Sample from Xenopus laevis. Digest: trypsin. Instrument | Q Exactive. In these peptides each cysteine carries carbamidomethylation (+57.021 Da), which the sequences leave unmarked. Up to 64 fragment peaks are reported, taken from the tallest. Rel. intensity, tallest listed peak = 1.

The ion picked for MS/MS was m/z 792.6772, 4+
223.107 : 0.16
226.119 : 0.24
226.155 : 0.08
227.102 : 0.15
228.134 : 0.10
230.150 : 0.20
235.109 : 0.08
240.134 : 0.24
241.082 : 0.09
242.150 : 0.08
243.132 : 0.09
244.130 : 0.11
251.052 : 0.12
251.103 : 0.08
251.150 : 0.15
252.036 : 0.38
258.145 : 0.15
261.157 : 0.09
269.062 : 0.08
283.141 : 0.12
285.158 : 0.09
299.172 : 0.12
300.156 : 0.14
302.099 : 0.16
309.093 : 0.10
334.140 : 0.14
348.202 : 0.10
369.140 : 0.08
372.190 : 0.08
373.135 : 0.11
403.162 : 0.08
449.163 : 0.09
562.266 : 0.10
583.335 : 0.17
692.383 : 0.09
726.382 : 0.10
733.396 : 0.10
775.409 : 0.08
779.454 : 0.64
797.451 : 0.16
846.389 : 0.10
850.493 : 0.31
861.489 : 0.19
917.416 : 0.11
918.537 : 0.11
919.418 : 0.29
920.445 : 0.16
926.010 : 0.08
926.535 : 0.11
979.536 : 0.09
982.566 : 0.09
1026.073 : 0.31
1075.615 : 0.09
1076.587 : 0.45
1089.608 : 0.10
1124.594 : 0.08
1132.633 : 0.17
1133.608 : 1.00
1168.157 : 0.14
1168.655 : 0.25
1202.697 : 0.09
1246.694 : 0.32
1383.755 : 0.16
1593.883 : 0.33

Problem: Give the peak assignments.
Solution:
- y5, 583.335
- y6+++, 228.134
- y7, 779.454
- y8, 850.493
- y9, 979.536
- y10, 1076.587
- y11, 1133.608
- y12, 1246.694
- y13, 1383.755
- y13++, 692.383
- y15, 1593.883
- y15++, 797.451
- y16++, 861.489
- y17++, 926.010
- y18++, 982.566
- y19++, 1026.073
- y20++, 1075.615
- y21++, 1132.633
- y22++, 1168.157
- internal KP, 226.155
- internal PE, 227.102
- internal EK-CO, 230.150
- internal EK-H2O, 240.134
- internal IH, 251.150
- internal EK, 258.145
- internal ANV, 285.158
- internal LAN, 299.172
- internal DAL, 300.156
- internal GED, 302.099
- internal FGE, 334.140
- internal PIH, 348.202
- internal ANVS, 372.190
- internal GEDA, 373.135
- y22++ M+1, 1168.655

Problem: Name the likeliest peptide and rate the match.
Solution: SIFGEDALANVSIEKPIHLGPEAPVTGHIR [98%]

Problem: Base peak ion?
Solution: For m/z 1133.608, the assignment is y11: the last 11 residues (GPEAPVTGHIR), charge 1+.